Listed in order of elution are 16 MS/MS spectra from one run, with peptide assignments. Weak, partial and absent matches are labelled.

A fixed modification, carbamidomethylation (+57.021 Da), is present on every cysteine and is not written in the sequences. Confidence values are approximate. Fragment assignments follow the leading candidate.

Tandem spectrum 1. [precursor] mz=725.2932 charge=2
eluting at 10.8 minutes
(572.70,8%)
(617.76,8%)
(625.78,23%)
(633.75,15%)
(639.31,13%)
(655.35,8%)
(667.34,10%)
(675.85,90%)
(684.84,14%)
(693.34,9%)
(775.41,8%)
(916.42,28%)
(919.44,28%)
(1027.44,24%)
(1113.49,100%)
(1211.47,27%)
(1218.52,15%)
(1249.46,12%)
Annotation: 639.31 y6 | 916.42 y9 +GGY | 1211.47 y11 +S[Phospho]Q | 1027.44 y10-NH3 | 1113.49 y11-H3PO4 | 625.78 y12-H3PO4^2
Peptide candidates:
#1 THS[Phospho]QGGYGSQGYK, probability 0.90
Chemical formula: C58H85N18O24P
Theoretical neutral mass: 1448.5722 Da
Bond coverage: 3 of 12
Observed mass: 1448.572 Da
Stretches of unproven order: T1-H2, S3-Q4, G5-Y7, G8-K13

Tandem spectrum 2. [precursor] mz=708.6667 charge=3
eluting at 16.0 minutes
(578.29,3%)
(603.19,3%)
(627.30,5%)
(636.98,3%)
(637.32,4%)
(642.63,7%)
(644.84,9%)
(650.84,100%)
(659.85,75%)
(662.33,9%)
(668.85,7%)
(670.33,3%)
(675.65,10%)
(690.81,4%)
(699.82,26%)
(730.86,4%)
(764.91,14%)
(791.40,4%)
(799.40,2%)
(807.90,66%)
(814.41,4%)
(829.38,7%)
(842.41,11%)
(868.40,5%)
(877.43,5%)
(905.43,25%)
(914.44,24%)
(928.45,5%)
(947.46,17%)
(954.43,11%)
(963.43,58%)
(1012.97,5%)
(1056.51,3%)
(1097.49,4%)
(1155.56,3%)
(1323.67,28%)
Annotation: 829.38 y8 | 928.45 y9 +V | 1056.51 y10 +Q | 1155.56 y11 +V | 578.29 y11^2 | 1323.67 y13 +PA | 662.33 y13^2 | 730.86 y14^2 +H | 807.90 y16^2 +PG | 963.43 y19^2 +GSS[Phospho] | 1012.97 y20^2 +V | 868.40 b17^2 | 799.40 y16-NH3^2 | 842.41 y17-H3PO4^2 | 914.44 y19-H3PO4^2 | 954.43 y19-H2O^2
Peptide candidates:
#1 VVGSS[Phospho]PGHPAVQVESHSGGQK, probability 0.95
Chemical formula: C86H139N28O33P
Theoretical neutral mass: 2122.9797 Da
Bond coverage: 10 of 20
Observed mass: 2122.978 Da
Stretches of unproven order: G3-S5, P6-G7, P9-A10, E14-S17, G18-K21

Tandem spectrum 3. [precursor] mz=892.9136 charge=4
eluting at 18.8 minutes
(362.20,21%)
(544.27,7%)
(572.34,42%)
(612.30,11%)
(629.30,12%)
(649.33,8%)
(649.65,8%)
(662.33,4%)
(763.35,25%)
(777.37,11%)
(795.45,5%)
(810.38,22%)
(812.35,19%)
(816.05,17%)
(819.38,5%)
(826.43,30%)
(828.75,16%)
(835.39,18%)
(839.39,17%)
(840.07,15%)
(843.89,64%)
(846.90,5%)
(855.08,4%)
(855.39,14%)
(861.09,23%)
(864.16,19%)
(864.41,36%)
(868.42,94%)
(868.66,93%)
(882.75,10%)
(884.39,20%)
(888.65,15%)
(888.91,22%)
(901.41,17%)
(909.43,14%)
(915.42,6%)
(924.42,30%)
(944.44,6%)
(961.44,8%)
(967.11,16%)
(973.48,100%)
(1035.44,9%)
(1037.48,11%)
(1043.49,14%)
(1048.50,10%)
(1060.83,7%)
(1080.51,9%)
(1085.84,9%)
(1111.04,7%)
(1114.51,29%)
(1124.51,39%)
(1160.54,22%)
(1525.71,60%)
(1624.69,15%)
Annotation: 362.20 y3 +SQK | 572.34 y5 +PL | 924.42 y8 +GQS[Phospho] | 1124.51 y10 +AE | 812.35 y15^2 | 901.41 b8 | 1043.49 b10 +AA | 1114.51 b11 +A | 909.43 b17^2 | 973.48 b18^2 +K | 649.33 b18^3 | 777.37 b22^3 | 839.39 b24^3 +DA | 826.43 y8-H3PO4 | 1035.44 y9-H2O | 1525.71 y15-H3PO4 | 763.35 y15-H3PO4^2 | 884.39 b8-NH3 | 868.42 parent-H3PO4^4 | 888.65 parent-NH3^4 | 868.66 parent-H3PO4^4 isotope | 888.91 parent-NH3^4 isotope
Peptide candidates:
#1 AQQNTDKDAAAHLQTSHKPSAEDAEGQS[Phospho]PLSQK, probability 0.90
Chemical formula: C143H231N46O59P
Theoretical neutral mass: 3567.6227 Da
Bond coverage: 11 of 32
Observed mass: 3567.625 Da
Stretches of unproven order: A1-D8, H12-H17, P19-E22, G26-S28, P29-L30, S31-K33

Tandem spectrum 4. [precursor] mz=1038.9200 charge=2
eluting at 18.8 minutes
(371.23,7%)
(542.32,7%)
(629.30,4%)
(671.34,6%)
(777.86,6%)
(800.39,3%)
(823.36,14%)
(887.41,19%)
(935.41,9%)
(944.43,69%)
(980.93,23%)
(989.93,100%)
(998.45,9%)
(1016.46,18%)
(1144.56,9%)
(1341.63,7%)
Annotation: 371.23 y3 +PVR | 671.34 y6 +EGN | 800.39 y7 +E | 887.41 y8 +S | 1016.46 y9 +E | 1144.56 y10 +K | 998.45 y9-H2O | 1341.63 y12-H3PO4 | 823.36 y15-H3PO4^2 | 989.93 parent-H3PO4^2
Peptide candidates:
#1 GFEGSCS[Phospho]QKESEEGNPVR, probability 0.60
#2 GFEGS[Phospho]CSQKESEEGNPVR, probability 0.30
Observed mass: 2075.825 Da

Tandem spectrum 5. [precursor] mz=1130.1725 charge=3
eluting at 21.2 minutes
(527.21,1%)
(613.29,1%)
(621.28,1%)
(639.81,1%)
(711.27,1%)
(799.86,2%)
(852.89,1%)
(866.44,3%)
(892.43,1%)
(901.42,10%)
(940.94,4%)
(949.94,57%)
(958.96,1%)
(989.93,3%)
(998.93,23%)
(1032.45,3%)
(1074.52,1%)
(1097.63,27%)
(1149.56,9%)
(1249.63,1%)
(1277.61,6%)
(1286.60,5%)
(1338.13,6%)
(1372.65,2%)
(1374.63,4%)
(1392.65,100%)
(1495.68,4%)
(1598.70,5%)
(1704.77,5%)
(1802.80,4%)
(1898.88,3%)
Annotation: 711.27 y7 | 998.93 y19^2 | 866.44 b9 | 1149.56 b12 +PAD | 1277.61 b14 +GA | 1392.65 b15 +D | 613.29 y7-H3PO4 | 639.81 y13-H3PO4^2 | 1704.77 y17-H3PO4 | 852.89 y17-H3PO4^2 | 901.42 y18-H3PO4^2 | 1898.88 y19-H3PO4 | 949.94 y19-H3PO4^2 | 989.93 y19-H2O^2 | 1374.63 b15-H2O | 1495.68 b31-H3PO4^2 | 1249.63 a14 | 527.21 int PADGAD | 621.28 int PPPAEE
Peptide candidates:
#1 ASASRPQPAPADGADPPPAEEPEARPDGEGS[Phospho]PGK, probability 0.90
Chemical formula: C138H215N42O56P
Theoretical neutral mass: 3387.5005 Da
Bond coverage: 5 of 33
Observed mass: 3387.496 Da
Stretches of unproven order: A1-A9, P10-D12, G13-A14, P16-D27, G28-K34

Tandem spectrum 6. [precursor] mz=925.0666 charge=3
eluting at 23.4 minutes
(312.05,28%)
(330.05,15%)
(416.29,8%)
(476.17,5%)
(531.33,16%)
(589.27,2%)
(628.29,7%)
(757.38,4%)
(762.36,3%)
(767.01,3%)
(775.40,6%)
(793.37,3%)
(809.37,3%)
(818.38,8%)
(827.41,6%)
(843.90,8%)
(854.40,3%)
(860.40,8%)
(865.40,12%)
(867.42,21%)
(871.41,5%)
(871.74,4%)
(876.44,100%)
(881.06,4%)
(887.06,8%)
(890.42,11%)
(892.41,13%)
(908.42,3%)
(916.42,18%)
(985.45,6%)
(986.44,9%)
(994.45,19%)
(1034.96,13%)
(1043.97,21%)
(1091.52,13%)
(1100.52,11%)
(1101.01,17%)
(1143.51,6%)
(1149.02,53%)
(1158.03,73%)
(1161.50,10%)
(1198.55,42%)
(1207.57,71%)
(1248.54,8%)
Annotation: 416.29 y3 +RLK | 531.33 y4 +D | 775.40 y6 +ED | 890.42 y7 +D | 887.06 y22^3 | 476.17 b4 | 589.27 b5 +L | 757.38 y6-H2O | 1161.50 y10-H3PO4 | 1248.54 y11-H3PO4 | 818.38 y14-H3PO4^2 | 994.45 y17-H3PO4^2 | 1043.97 y18-H3PO4^2 | 1100.52 y19-H3PO4^2 | 1158.03 y20-H3PO4^2 | 1207.57 y21-H3PO4^2 | 892.41 parent-H3PO4^3 | 1101.01 y19-H3PO4^2 isotope
Peptide candidates:
#1 NM[Oxidation]VDLVNTHHLHSSS[Phospho]DDEDDRLK, probability 0.45
#2 NM[Oxidation]VDLVNTHHLHSS[Phospho]SDDEDDRLK, probability 0.30
#3 NM[Oxidation]VDLVNTHHLHS[Phospho]SSDDEDDRLK, probability 0.25
Observed mass: 2772.178 Da

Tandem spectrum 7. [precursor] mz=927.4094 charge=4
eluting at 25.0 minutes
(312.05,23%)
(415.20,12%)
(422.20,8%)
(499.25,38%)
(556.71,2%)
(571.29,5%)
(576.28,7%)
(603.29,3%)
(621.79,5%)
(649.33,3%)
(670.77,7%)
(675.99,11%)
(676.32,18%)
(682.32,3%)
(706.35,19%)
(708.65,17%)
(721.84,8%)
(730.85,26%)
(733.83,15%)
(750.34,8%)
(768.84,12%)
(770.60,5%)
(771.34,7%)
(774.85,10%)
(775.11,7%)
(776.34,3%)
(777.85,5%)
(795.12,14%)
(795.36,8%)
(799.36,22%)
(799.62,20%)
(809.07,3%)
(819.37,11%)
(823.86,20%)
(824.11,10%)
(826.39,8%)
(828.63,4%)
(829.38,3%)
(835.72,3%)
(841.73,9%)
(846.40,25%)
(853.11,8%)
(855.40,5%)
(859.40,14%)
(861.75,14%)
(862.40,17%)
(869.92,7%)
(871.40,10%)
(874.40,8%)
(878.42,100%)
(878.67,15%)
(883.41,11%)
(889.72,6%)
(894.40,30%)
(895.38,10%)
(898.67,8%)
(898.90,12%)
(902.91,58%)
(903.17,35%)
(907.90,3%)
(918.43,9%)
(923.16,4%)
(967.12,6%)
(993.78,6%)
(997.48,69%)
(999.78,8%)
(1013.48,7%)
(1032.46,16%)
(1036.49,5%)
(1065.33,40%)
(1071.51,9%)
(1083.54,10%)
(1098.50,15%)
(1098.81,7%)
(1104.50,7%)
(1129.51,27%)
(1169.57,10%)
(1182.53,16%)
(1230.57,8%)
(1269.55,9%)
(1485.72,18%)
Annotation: 649.33 y7 | 706.35 y8 +G | 422.20 y9^2 +H | 997.48 y11 +PG | 499.25 y11^2 | 1169.57 y13 +AT | 682.32 y15^2 +GH | 730.85 y16^2 +P | 708.65 y22^3 | 823.86 y34^4 | 415.20 b3 +IWD | 1269.55 b24^2 | 826.39 y9-NH3 | 883.41 y10-NH3 | 576.28 y13-H2O^2 | 721.84 y16-H2O^2 | 1013.48 y22-H3PO4^2 | 1104.50 y23-NH3^2 | 621.79 b12-H3PO4^2 | 1485.72 b15-H3PO4 | 902.91 parent-H3PO4^4 | 923.16 parent-NH3^4 | 824.11 y34^4 isotope | 903.17 parent-H3PO4^4 isotope
Peptide candidates:
#1 IWDPTPSHT[Phospho]PAGAATPGRGDT[Phospho]PGHATPGHGGATSSAR, probability 0.30
#2 IWDPT[Phospho]PSHTPAGAATPGRGDT[Phospho]PGHATPGHGGATSSAR, probability 0.20
#3 IWDPTPS[Phospho]HTPAGAATPGRGDT[Phospho]PGHATPGHGGATSSAR, probability 0.10
#4 IWDPTPSHTPAGAAT[Phospho]PGRGDT[Phospho]PGHATPGHGGATSSAR, probability 0.05
Observed mass: 3705.608 Da

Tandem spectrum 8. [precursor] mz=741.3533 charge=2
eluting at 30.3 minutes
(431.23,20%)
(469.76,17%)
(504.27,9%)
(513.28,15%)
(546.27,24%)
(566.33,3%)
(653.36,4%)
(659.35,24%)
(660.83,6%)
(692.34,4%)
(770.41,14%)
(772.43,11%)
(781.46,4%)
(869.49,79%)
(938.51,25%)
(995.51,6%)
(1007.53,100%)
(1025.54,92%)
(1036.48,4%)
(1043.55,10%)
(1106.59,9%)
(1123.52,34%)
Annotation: 431.23 y3 +QQR | 546.27 y4 +D | 659.35 y5 +L | 772.43 y6 +L | 869.49 y7 +P | 1036.48 y8 +S[Phospho] | 1123.52 y9 +S | 938.51 y8-H3PO4 | 469.76 y8-H3PO4^2 | 1025.54 y9-H3PO4 | 513.28 y9-H3PO4^2
Peptide candidates:
#1 TSAVSS[Phospho]PLLDQQR, probability 0.99
Chemical formula: C58H101N18O25P
Theoretical neutral mass: 1480.6923 Da
Bond coverage: 7 of 12
Observed mass: 1480.692 Da
Stretches of unproven order: T1-V4, Q11-R13

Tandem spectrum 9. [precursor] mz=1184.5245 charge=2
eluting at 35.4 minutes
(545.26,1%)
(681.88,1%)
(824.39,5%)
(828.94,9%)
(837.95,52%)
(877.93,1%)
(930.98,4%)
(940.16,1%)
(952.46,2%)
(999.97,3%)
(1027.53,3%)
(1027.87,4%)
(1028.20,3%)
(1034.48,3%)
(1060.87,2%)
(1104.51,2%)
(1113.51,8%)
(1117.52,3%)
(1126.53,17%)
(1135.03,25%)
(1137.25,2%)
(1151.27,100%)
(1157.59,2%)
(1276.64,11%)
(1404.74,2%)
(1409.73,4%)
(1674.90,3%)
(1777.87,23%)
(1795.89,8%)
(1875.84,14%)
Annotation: 824.39 y8 | 952.46 y9 +Q | 1276.64 y12 +PVQ | 1404.74 y13 +K | 999.97 y18^2 | 1034.48 y19-H3PO4^2
Peptide candidates:
#1 TTS[Phospho]FAESCKPVQQPSAFGSMK, probability 0.65
#2 TTSFAES[Phospho]CKPVQQPSAFGSMK, probability 0.10
#3 T[Phospho]TSFAESCKPVQQPSAFGSMK, probability 0.10
Observed mass: 2367.034 Da

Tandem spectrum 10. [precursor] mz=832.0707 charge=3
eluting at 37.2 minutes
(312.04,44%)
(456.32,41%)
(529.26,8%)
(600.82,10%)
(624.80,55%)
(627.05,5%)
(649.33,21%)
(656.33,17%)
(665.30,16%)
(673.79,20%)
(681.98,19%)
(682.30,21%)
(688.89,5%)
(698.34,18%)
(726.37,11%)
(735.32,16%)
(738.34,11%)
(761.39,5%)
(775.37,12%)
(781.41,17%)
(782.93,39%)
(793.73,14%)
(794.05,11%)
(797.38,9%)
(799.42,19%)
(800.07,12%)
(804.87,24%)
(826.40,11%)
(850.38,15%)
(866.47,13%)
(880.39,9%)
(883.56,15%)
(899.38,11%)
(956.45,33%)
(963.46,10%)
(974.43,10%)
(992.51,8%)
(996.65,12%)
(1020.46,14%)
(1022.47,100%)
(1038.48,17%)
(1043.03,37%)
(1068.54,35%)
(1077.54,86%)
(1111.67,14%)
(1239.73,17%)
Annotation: 456.32 y4 | 883.56 y8 | 996.65 y9 +L | 1111.67 y10 +D | 1239.73 y11 +Q | 688.89 y12^2 +H | 992.51 y19^2 | 1043.03 y20^2 +T | 794.05 y22^3 +KS[Phospho] | 899.38 b17^2 | 1077.54 y21-H3PO4^2 | 1020.46 b11-H3PO4 | 850.38 b17-H3PO4^2 | 799.42 parent-H3PO4^3 | 826.40 parent-NH3^3
Peptide candidates:
#1 NKS[Phospho]TSSAMSGSHQDLSVIQPIVK, probability 0.45
#2 NKST[Phospho]SSAMSGSHQDLSVIQPIVK, probability 0.20
#3 NKSTSS[Phospho]AMSGSHQDLSVIQPIVK, probability 0.10
#4 NKSTS[Phospho]SAMSGSHQDLSVIQPIVK, probability 0.05
Observed mass: 2493.190 Da

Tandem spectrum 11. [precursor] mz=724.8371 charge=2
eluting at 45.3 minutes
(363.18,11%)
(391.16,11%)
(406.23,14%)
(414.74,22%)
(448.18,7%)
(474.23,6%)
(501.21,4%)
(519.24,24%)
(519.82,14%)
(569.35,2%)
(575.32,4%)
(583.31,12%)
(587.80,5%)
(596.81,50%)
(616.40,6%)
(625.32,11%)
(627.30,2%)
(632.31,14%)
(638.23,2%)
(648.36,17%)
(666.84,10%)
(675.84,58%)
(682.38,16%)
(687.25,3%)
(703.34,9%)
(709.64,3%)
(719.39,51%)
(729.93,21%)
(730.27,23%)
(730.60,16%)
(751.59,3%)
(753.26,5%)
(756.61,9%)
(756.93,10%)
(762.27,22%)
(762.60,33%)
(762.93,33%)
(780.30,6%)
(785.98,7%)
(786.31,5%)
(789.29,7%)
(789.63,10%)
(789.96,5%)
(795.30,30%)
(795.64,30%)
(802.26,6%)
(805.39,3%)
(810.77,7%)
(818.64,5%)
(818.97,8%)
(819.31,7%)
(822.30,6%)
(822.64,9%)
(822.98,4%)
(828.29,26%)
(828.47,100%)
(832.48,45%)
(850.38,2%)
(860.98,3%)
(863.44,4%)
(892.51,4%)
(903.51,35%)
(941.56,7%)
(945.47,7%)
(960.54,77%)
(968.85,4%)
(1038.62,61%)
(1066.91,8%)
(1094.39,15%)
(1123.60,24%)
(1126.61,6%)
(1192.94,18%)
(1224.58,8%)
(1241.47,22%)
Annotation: 406.23 y4 | 648.36 y6 +EI | 719.39 y7 +A | 832.48 y8 +L | 903.51 y9 +A | 960.54 y10 +G | 1123.60 y11 +Y | 596.81 y12-H3PO4^2 | 625.32 y13-H3PO4^2 | 391.16 b4-H3PO4 | 448.18 b5-H3PO4 | 632.31 b7-H3PO4 | 703.34 b8-H3PO4 | 945.47 b10-H3PO4 | 675.84 parent-H3PO4^2
Peptide candidates:
#1 TGS[Phospho]YGALAEITASK, probability 0.85
#2 T[Phospho]GSYGALAEITASK, probability 0.15
Chemical formula: C59H98N15O25P
Theoretical neutral mass: 1447.6596 Da
Bond coverage: 7 of 13
Observed mass: 1447.660 Da
Stretches of unproven order: T1-S3, E9-I10, T11-K14

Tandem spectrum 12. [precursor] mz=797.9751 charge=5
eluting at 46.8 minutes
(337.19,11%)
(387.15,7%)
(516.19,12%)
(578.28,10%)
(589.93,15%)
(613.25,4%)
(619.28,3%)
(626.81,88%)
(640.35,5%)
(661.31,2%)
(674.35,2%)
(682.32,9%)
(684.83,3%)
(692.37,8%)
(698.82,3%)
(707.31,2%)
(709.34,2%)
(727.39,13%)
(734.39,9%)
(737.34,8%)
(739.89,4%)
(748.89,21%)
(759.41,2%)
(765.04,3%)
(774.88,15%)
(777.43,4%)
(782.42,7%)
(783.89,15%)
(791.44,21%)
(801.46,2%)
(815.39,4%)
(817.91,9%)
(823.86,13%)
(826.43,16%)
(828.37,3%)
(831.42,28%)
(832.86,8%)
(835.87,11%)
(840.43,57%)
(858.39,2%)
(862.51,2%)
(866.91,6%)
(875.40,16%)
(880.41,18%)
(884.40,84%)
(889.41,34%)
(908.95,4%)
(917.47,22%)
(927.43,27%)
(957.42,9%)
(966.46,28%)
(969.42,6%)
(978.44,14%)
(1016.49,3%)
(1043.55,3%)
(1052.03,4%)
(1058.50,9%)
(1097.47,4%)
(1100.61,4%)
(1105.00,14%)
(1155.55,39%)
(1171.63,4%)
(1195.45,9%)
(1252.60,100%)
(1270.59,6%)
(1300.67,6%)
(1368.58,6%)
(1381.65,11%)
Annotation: 640.35 y5 | 727.39 y6 +S | 1058.50 y9 +MEA | 1155.55 y10 +P | 578.28 y10^2 | 1252.60 y11 +P | 626.81 y11^2 | 1381.65 y12 +E | 835.87 y15^2 +SSD | 884.40 y16^2 +P | 589.93 y16^3 | 978.44 y18^2 +TS | 1105.00 y21^2 +PGV | 707.31 b6 | 832.86 b14^2 | 889.41 b15^2 +I | 966.46 b17^2 +PG | 682.32 y12-H2O^2 | 875.40 y16-H2O^2 | 969.42 y18-H2O^2 | 684.83 b12-H3PO4^2 | 783.89 b14-H3PO4^2 | 823.86 b14-H2O^2 | 840.43 b15-H3PO4^2 | 880.41 b15-H2O^2 | 917.47 b17-H3PO4^2 | 387.15 int PSSD | 516.19 int PSSDE | 613.25 int PSSDEP
Peptide candidates:
#1 NS[Phospho]PVTKT[Phospho]PPRDLPTIPGVTSPSSDEPPMEASQSHLR, probability 0.80
#2 NSPVT[Phospho]KT[Phospho]PPRDLPTIPGVTSPSSDEPPMEASQSHLR, probability 0.05
Observed mass: 3984.839 Da

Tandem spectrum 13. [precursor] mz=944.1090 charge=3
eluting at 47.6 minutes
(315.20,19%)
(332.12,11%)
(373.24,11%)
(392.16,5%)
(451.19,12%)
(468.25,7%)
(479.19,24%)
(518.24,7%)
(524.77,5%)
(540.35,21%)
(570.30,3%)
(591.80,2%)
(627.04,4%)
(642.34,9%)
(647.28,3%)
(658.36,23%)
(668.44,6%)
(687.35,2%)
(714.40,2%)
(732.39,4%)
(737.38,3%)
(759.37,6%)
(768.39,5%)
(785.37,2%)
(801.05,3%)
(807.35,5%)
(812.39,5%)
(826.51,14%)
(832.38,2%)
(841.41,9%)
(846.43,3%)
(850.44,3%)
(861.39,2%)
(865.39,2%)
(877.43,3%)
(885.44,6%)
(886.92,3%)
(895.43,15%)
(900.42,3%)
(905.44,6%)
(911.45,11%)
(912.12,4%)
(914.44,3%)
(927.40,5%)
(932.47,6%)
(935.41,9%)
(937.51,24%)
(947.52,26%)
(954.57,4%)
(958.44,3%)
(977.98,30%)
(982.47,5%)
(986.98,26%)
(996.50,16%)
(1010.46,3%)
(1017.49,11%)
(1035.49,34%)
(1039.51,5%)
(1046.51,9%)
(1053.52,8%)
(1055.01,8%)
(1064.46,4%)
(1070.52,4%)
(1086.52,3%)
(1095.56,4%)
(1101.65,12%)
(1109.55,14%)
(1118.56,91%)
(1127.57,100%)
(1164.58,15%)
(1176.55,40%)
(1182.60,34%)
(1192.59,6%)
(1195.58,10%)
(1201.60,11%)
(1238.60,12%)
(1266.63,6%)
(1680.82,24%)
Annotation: 315.20 y3 +PAK | 540.35 y5 +PK | 668.44 y6 +K | 826.51 y8 +SA | 954.57 y9 +Q | 1101.65 y10 +F | 1176.55 y22^2 | 332.12 b3 +SPM[Oxidation] | 479.19 b4 +F | 647.28 b6 +PA | 1017.49 b10 | 986.98 y19-H3PO4^2 | 1127.57 y22-H3PO4^2 | 911.45 parent-H3PO4^3
Peptide candidates:
#1 SPM[Oxidation]FPALGEASS[Phospho]DDDLFQSAKPKPAK, probability 0.50
#2 SPM[Oxidation]FPALGEAS[Phospho]SDDDLFQSAKPKPAK, probability 0.40
Observed mass: 2829.305 Da

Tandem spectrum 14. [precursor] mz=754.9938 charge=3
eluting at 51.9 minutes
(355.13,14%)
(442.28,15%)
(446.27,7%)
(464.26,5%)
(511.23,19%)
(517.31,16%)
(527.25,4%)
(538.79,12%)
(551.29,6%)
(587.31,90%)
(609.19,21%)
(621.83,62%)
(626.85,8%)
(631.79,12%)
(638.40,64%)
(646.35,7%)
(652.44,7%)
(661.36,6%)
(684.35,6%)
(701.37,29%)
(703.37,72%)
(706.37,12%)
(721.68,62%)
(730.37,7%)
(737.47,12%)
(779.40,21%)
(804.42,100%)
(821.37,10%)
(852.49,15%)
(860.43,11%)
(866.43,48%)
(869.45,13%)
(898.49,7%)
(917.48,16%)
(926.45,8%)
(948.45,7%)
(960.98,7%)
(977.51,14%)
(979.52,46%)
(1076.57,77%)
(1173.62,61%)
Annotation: 446.27 y4 | 517.31 y5 +A | 646.35 y6 +E | 703.37 y7 +G | 804.42 y8 +T | 730.37 y15^2
Peptide candidates:
#1 AGS[Phospho]PFS[Phospho]PPPSSSSLTGEAAISR, probability 0.50
#2 AGSPFS[Phospho]PPPSSSS[Phospho]LTGEAAISR, probability 0.05
#3 AGS[Phospho]PFSPPPSSSS[Phospho]LTGEAAISR, probability 0.05
#4 AGSPFS[Phospho]PPPSSS[Phospho]SLTGEAAISR, probability 0.05
Observed mass: 2261.960 Da

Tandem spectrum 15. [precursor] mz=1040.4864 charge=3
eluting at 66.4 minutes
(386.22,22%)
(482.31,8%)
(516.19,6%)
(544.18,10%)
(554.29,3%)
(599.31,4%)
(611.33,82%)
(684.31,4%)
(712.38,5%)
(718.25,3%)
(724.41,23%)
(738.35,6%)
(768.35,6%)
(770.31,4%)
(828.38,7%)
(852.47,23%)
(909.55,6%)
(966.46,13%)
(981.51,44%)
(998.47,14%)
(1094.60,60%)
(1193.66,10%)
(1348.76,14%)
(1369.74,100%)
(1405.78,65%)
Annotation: 386.22 y3 +PNR | 611.33 y5 +PQ | 724.41 y6 +L | 852.47 y7 +Q | 981.51 y8 +E | 1094.60 y9 +I | 1193.66 y10 +V | 684.31 b7 | 998.47 b10 +SNL
Peptide candidates:
#1 VADPVDSSNLDTCGSIS[Phospho]QVIEQLPQPNR, probability 0.65
#2 VADPVDSSNLDTCGS[Phospho]ISQVIEQLPQPNR, probability 0.20
Observed mass: 3118.437 Da

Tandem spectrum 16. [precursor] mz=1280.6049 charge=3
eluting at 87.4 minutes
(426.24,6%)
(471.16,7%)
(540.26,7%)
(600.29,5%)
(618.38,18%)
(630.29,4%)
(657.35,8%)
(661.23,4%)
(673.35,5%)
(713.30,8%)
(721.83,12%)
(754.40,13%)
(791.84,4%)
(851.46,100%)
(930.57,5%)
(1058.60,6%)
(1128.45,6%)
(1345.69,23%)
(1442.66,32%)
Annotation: 657.35 y7 | 754.40 y8 +P | 851.46 y9 +P | 1442.66 y14 | 721.83 y14^2 | 600.29 b5 | 713.30 int PDEEIE
Peptide candidates:
#1 EIDLESIFSLNPDLVPDEEIEPS[Phospho]PETPPPPASSAK, probability 0.35
#2 EIDLESIFSLNPDLVPDEEIEPSPET[Phospho]PPPPASSAK, probability 0.25
Observed mass: 3838.793 Da

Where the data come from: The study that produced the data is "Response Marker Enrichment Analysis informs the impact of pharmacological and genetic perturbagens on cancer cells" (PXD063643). The sample derives from Homo sapiens. Experimental condition: strain: P31/FUJ; material: acute myeloid leukaemia cell line cells; health: acute myeloid leukaemia; treatment: cytarabine; dose: 2 µM; time: 2 h; extract: phosphopeptide enrichment (TiO2). The digest was prepared with trypsin. The mass spectrometer was Q Exactive.